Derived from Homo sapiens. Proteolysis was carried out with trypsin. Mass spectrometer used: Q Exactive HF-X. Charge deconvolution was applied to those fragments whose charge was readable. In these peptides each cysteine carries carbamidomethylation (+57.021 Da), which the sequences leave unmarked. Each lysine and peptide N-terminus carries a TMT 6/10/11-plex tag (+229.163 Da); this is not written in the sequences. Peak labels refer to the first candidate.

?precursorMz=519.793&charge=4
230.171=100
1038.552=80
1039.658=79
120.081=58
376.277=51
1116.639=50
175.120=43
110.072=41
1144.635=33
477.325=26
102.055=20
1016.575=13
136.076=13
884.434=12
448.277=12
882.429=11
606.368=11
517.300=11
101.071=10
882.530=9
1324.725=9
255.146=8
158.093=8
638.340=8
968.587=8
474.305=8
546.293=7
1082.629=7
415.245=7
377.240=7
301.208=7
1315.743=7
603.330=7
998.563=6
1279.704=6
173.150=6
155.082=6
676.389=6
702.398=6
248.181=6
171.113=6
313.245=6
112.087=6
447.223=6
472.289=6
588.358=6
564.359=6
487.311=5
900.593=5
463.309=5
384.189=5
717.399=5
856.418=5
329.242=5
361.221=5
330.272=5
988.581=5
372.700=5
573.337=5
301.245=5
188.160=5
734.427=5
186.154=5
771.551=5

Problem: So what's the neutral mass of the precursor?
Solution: Taking the proton mass 1.00728 off the m/z and then multiplying by 4 gives 2075.143 Da.

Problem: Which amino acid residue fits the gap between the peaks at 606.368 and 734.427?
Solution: gap=128.059; residue=glutamine (Q); residue mass=128.059

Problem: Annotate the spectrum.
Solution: tag ion at 230.17, imm(F) at 120.08, y1 at 376.28, a8 at 1116.64, b8 at 1144.64, y2 at 477.33, imm(E) at 102.06, b7 at 1016.58, b2 at 448.28, y3 at 606.37, imm(Q) at 101.07, b10-H2O at 1324.73, b1 at 301.21, b7-H2O at 998.56, b4 at 676.39, imm(R-NH3) at 112.09, y3-H2O at 588.36, y4-NH3 at 717.40, a7 at 988.58, y4 at 734.43

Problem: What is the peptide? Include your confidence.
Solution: {"AFLDRPSQPTQETK": "near certain, 99%"}

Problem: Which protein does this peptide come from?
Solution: Thioredoxin-interacting protein (TXNIP, Q9H3M7), residues 127 to 140.

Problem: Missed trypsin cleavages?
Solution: No, none.

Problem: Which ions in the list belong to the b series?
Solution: b1, b2, b4, b7 and b8.

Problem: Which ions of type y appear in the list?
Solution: y1, y2, y3 and y4.